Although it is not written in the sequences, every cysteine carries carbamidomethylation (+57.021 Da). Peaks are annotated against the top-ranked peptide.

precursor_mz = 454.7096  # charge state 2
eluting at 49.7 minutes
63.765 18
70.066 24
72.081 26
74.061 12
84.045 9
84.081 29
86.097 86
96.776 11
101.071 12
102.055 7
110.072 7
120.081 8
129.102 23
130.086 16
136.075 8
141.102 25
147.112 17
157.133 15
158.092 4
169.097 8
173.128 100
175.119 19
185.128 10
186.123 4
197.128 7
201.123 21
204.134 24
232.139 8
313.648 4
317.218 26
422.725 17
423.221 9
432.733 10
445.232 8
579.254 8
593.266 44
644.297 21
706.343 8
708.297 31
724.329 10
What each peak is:
y1 +R: 175.119
y2 +G: 232.139
y5 +EM[Oxidation]A: 579.254
y6 +E: 708.297
b2 +SI: 201.123
y1-17: 158.092
y6-64: 644.297
a2: 173.128
immonium E-18: 84.045
immonium L/I: 86.097
immonium E: 102.055
Sequence: SIEEM[Oxidation]AGR
Match probability: 0.99
Molecular formula: C35H61N11O15S; Precursor error: -2.5 ppm; Explained intensity: 42%; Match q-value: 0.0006; Observed mass: 907.405 Da; Stretches of unproven order: S1-I2, E4-A6

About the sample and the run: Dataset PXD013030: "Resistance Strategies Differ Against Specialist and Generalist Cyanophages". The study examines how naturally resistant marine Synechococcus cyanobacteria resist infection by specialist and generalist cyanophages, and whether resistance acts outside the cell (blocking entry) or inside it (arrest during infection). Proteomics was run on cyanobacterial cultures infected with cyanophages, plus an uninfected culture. Sample conditions: organism: Synechococcus; treatment: cyanophage infection. Protease: trypsin. Fragmentation by HCD; spectra measured on Q Exactive.